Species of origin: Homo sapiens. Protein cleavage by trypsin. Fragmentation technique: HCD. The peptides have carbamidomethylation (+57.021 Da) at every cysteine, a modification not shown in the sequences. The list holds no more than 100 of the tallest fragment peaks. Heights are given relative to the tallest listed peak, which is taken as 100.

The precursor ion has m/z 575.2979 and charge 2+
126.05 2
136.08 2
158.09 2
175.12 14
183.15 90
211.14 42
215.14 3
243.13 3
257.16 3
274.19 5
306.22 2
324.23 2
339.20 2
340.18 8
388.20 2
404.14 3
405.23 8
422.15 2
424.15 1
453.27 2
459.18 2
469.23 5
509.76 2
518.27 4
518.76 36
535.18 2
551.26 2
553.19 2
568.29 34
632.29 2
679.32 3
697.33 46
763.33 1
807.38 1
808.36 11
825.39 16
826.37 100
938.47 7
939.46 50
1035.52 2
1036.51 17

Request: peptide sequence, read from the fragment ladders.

At charge 2+, a precursor m/z of 575.2979 gives a neutral mass of 1148.581 Da.

y series read C-terminus first; origin at water plus a proton (19.018):
y1 175.12: +156.10 = R
y2 274.19: +99.07 = V
y3 405.23: +131.04 = M
y4 568.29: +163.06 = Y
y5 697.33: +129.04 = E
y6 826.37: +129.04 = a mass that would fit E
y7 939.46: +113.09 = L/I
y8 1036.51: +97.05 = P
What is left from the last y ion to MH+: 113.08 = L/I

Starting from a proton (1.007), the b series reads from the N-terminus:
b2 211.14: +210.13 = a gap (could be L/I + P, in either order)
b3 324.23: +113.09 = L/I
b4 453.27: +129.04 = a mass that would fit E

These singly charged ions give only part of the sequence: LPL<129.04>EYMVR. I and L are not distinguished.

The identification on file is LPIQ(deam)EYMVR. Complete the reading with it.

129.04: Q(deam), 129.043 by calculation
Whole peptide: calculated 1148.590 Da, measured 1148.581.

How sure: confident
Identified fragments: [(826.37, "y6"), (183.15, "a2"), (939.46, "y7"), (697.33, "y5"), (211.14, "b2"), (518.76, "y8^2"), (568.29, "y4"), (1036.51, "y8"), (175.12, "y1"), (808.36, "y6-H2O"), (405.23, "y3"), (340.18, "int(PIQ(deam))"), (274.19, "y2"), (469.23, "int(PIQ(deam)E)"), (679.32, "y5-H2O"), (215.14, "int(IQ(deam)-CO)"), (243.13, "int(IQ(deam))"), (257.16, "y2-NH3"), (404.14, "int(Q(deam)EY-H2O)"), (324.23, "b3"), (306.22, "b3-H2O"), (158.09, "y1-NH3"), (388.20, "y3-NH3"), (453.27, "b4"), (136.08, "imm Y"), (509.76, "y8-H2O^2"), (422.15, "int(Q(deam)EY)"), (632.29, "int(PIQ(deam)EY)"), (553.19, "int(Q(deam)EYM)"), (551.26, "y4-NH3"), (763.33, "int(PIQ(deam)EYM)"), (424.15, "int(EYM)")]